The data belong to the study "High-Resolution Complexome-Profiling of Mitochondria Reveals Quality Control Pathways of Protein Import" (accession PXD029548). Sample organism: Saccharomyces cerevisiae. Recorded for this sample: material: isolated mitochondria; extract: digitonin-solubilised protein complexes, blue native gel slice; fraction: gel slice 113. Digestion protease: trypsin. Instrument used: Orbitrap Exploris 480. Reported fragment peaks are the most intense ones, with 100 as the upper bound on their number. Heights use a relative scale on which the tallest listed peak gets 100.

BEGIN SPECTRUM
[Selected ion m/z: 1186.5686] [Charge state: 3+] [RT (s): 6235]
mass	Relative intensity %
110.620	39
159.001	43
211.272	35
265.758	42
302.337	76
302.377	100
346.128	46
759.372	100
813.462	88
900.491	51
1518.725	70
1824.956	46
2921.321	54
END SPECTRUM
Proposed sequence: SEEFLSDM[+15.9949]FGILQSQNVVPM[+15.9949]NTSASPISGGNLR
Chance of being right: 60%
Measured neutral mass: 3556.684 Da
What each peak is: b3 346.128, y15^2 759.372, y8 813.462, y9 900.491